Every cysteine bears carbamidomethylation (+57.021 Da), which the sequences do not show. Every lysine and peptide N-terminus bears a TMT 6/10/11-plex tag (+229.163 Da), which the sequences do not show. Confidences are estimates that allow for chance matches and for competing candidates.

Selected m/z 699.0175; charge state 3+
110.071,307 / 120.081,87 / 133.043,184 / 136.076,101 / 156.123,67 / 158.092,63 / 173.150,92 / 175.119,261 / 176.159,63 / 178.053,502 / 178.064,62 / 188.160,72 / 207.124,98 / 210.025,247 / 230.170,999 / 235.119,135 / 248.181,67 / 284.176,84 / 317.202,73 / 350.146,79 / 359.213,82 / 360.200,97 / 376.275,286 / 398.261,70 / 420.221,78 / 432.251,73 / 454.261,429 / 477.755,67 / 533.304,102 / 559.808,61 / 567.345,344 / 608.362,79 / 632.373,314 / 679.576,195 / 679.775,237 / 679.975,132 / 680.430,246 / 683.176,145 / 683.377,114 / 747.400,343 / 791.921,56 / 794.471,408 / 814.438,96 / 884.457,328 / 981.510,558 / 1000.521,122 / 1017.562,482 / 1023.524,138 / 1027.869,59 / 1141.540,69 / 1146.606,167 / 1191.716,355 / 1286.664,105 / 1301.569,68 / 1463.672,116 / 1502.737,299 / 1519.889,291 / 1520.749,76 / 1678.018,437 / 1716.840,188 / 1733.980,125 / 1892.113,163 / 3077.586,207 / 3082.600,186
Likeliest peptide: SHLLNCCPHDVLSGTR, almost certain
Modifications: only the fixed ones | Molecular formula: C84[13C]4H144N27[15N]O27S2 | Monoisotopic mass: 2094.0302 Da | Mass error: +0.2 ppm | From protein: Putative RNA-binding protein Luc7-like 2 (LUC7L2, Q9Y383) | Stretches of unproven order: S13-T15
Matched peaks: 110.071 imm H, 133.043 imm C(cam), 158.092 y(1)-17, 175.119 y(1), 230.170 cleaved tag, 284.176 b(3)^2, 317.202 b(1), 350.146 PHD internal, 420.221 y(4), 454.261 b(2), 477.755 b(6)^2, 533.304 y(5), 567.345 b(3), 632.373 y(6), 680.430 b(4), 747.400 y(7), 794.471 b(5), 884.457 y(8), 981.510 y(9), 1141.540 y(10), 1301.569 y(11), 1463.672 b(10)

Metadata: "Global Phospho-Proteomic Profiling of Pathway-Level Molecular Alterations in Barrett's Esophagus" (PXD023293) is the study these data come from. The sample was prepared from Homo sapiens. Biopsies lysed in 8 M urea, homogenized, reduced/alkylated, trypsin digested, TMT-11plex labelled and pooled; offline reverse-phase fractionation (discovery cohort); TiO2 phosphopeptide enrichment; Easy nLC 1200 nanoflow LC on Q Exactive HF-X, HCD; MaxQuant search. The sample: material: esophageal biopsy; multiplexed: Barrett's esophagus, paired adjacent normal and non-Barrett's control biopsies. Peptides were produced with trypsin as the protease. Source instrument: Q Exactive HF-X. The peak lists were processed by MaxQuant, which moves fragments of known charge to their 1+ m/z.